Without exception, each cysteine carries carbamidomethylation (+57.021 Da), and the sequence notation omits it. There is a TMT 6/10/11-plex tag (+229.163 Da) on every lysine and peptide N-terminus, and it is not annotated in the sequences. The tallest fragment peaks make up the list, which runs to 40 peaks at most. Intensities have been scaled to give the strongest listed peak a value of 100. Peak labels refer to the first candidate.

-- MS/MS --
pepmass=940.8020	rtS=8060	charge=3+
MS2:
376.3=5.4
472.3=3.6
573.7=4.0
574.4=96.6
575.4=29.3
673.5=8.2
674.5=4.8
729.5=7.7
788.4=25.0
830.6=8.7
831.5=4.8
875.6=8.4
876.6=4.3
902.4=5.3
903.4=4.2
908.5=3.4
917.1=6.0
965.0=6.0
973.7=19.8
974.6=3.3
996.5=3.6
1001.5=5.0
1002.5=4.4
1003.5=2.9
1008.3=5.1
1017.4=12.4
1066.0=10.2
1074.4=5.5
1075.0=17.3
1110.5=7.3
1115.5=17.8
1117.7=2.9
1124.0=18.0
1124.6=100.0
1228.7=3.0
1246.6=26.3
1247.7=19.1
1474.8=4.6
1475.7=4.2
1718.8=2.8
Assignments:
y(1): 376.3
b(2): 472.3
y(3): 574.4
y(3) isotope: 575.4
y(4): 673.5
b(5): 729.5
b(6): 830.6
b(6) isotope: 831.5
y(6): 875.6
y(6) isotope: 876.6
b(15)++: 917.1
b(16)++: 973.7
b(17)++: 1017.4
b(18)++: 1074.4
b(19)-H2O++ or b(19)-NH3++: 1115.5
b(9): 1117.7
b(19)++: 1124.0
b(10)-H2O: 1228.7
b(10): 1246.6
b(10) isotope: 1247.7
b(12): 1474.8
b(12) isotope: 1475.7
Possible peptides:
  LESGLTN(deam)GDEPMDQDLSDVPTK [fairly confident, 90%]
Mods: deamidation on N7 | Chemical formula: C113[13C]8H196N26[15N]2O46S | Share of listed intensity explained: 60% | Bonds covered: 12 of 21 | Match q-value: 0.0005 | Organism: Homo sapiens | Observed mass: 2819.384 Da

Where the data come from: Species sampled: Homo sapiens. Sample conditions: run type: fraction series; strain: Jurkat; material: cells; health: T-cell acute lymphoblastic leukemia cell line; time: 4 hours; tmt channels: vehicle (DMSO) x3, ALV1 1 µM, ALV2 1 µM; fraction: 8. The sample was digested using trypsin. Mass spectrometer: Orbitrap Fusion Lumos. Fragmentation method: CID. Fragments were measured at unit resolution, so match them within 0.5 m/z.